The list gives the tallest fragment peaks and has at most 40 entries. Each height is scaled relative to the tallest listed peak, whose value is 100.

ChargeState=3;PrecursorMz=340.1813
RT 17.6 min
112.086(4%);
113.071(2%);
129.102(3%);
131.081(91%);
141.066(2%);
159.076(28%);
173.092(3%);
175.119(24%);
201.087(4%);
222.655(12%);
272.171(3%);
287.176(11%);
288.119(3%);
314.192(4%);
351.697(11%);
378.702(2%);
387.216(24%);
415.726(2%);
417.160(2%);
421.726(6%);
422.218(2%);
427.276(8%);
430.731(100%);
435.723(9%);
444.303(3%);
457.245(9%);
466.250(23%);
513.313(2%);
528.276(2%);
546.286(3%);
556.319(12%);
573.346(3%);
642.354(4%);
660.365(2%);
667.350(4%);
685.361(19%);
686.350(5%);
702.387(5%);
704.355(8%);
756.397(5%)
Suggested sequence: SASAEELRR
Reliability: almost certain
Modified residues: none
Molecular formula: C40H71N15O16
Explained intensity: 90%
Backbone bonds with an ion: 7 of 8
Species: Homo sapiens
Neutral mass: 1017.522 Da
Order not fixed by the main ion series: L7-R8
Explained peaks: 112.09: immonium R-NH3 | 131.08: a2 | 141.07: b2-H2O | 159.08: b2 | 173.09: int(AE-CO) | 175.12: y1 | 201.09: int(AE) | 222.66: y3²⁺ | 287.18: y4²⁺ | 288.12: int(SAE) | 314.19: y2-NH3 | 351.70: y5²⁺ | 378.70: y6-NH3²⁺ | 387.22: y6²⁺ | 417.16: int(SAEE) | 421.73: y7-H2O²⁺ | 422.22: y7-NH3²⁺ | 427.28: y3-NH3 | 430.73: y7²⁺ | 444.30: y3 | 457.25: y8-H2O²⁺ | 466.25: y8²⁺ | 528.28: int(EELR) | 556.32: y4-NH3 | 573.35: y4 | 685.36: y5-NH3 | 702.39: y5 | 756.40: y6-NH3

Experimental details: This one is from Homo sapiens. The sample: clinical group: histologically normal; time: adult; material: CD8+ T cells; extract: basic reversed-phase peptide fractionation; method: basic reversed-phase fractionation, LTQ Orbitrap Elite; fraction: 12. Digested with trypsin. MS/MS fragmentation: HCD.